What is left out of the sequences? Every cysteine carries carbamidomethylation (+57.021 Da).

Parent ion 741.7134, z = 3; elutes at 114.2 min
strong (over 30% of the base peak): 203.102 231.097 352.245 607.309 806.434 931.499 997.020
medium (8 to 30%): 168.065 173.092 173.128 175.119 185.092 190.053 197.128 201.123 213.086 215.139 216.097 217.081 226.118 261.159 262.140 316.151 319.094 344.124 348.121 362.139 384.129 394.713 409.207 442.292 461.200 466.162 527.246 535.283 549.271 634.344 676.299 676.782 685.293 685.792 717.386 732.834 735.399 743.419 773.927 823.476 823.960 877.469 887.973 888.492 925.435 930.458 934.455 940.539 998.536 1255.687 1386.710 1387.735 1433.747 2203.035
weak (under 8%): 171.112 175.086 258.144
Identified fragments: y2 +DK = 262.140 | y3 +F = 409.207 | y5 +PT = 607.309 | y12++ = 717.386 | y13++ +L = 773.927 | y16++ +SEV = 931.499 | y17++ +M = 997.020 | b2 +TE = 231.097 | b3 +M = 362.139 | b2-H2O = 213.086 | b3-H2O = 344.124 | a2 = 203.102 | SEV internal = 316.151 | EMS internal = 348.121 | DPTF internal = 461.200
Top hit: TEMSEVLTEILRVDPTFDK
Probability correct: 99%
Formula: C97H159N23O34S
Monoisotopic mass: 2222.1141 Da
Backbone bonds with an ion: 7 of 18
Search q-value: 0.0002
Stretches of unproven order: T1-E2, S4-V6, T8-D14, P15-T16, D18-K19

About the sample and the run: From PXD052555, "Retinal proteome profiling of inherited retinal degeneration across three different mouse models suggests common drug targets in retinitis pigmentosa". organism=Mus musculus. The enzyme used for digestion was trypsin. Instrument: Q Exactive, HCD.